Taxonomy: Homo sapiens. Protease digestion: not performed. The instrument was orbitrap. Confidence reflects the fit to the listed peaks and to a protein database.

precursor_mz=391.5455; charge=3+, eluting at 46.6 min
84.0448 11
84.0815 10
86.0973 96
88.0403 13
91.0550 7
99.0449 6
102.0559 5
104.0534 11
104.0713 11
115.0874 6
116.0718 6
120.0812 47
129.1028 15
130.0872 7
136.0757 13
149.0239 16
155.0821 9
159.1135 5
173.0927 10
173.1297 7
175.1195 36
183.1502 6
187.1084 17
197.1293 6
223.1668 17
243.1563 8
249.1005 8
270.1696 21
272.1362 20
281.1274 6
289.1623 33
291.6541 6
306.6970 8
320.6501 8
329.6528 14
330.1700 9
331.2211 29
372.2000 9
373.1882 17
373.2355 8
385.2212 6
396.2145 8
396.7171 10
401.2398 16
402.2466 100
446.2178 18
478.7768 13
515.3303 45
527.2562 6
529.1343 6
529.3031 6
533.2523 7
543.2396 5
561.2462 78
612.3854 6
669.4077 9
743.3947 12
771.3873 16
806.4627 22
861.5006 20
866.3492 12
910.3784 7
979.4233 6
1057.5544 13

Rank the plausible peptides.
DTRMGPLINR 99%

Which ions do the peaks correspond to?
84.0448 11 none
84.0815 10 none
86.0973 96 immonium L/I
88.0403 13 a1
91.0550 7 none
99.0449 6 none
102.0559 5 none
104.0534 11 immonium M
104.0713 11 none
115.0874 6 none
116.0718 6 none
120.0812 47 none
129.1028 15 none
130.0872 7 none
136.0757 13 none
149.0239 16 none
155.0821 9 int(GP)
159.1135 5 none
173.0927 10 none
173.1297 7 none
175.1195 36 y1
183.1502 6 none
187.1084 17 none
197.1293 6 none
223.1668 17 none
243.1563 8 none
249.1005 8 none
270.1696 21 none
272.1362 20 y2-17
281.1274 6 b5^2
289.1623 33 y2
291.6541 6 none
306.6970 8 y5^2
320.6501 8 b6-18^2
329.6528 14 b6^2
330.1700 9 none
331.2211 29 none
372.2000 9 none
373.1882 17 b3
373.2355 8 none
385.2212 6 y3-17
396.2145 8 none
396.7171 10 none
401.2398 16 none
402.2466 100 y3
446.2178 18 int(TRMG)
478.7768 13 y8^2
515.3303 45 y4
527.2562 6 none
529.1343 6 none
529.3031 6 y9^2
533.2523 7 a5
543.2396 5 b5-18
561.2462 78 b5
612.3854 6 y5
669.4077 9 y6
743.3947 12 a7
771.3873 16 b7
806.4627 22 none
861.5006 20 none
866.3492 12 none
910.3784 7 none
979.4233 6 none
1057.5544 13 none

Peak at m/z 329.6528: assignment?
For m/z 329.6528, the assignment is b6^2: the first 6 residues (DTRMGP), charge 2+.

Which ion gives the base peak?
The peak at m/z 402.2466 is the ion y3, which here means the last 3 residues (INR), charge 1+.

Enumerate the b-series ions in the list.
b3, b5, b6 and b7.

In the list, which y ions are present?
y1, y2, y3, y4, y5, y6, y8 and y9.